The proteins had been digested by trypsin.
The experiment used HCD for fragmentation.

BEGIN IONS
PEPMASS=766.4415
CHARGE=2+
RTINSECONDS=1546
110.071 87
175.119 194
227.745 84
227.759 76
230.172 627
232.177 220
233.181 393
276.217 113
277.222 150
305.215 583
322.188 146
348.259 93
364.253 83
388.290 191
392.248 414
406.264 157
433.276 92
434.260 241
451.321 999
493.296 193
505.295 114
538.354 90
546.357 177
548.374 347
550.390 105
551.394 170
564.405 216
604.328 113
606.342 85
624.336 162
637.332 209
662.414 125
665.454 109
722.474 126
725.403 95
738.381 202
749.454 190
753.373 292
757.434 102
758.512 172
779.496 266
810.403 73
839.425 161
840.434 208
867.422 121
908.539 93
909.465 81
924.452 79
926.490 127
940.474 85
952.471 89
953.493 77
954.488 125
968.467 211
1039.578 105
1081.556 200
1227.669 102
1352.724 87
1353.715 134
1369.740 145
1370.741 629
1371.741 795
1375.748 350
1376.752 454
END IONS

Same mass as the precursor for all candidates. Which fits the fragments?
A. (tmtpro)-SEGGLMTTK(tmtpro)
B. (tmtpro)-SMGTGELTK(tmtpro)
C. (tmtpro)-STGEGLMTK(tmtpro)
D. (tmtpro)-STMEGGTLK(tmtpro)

D, (tmtpro)-STMEGGTLK(tmtpro). Number of matched b and y ions: 3 for A, 7 for B, 5 for C and 15 for D.

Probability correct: 0.90
Fragment assignments: 451.321: y1 | 305.215: whole tag | 392.248: b1 | 753.373: b4 | 779.496: y5 | 564.405: y2 | 968.467: b7 | 1081.556: b8 | 493.296: b2 | 624.336: b3 | 839.425: a6 | 722.474: y4 | 867.422: b6 | 665.454: y3 | 1039.578: y7 | 757.434: p-H2O 2+ | 908.539: y6 | 940.474: a7 | 364.253: a1 | 810.403: b5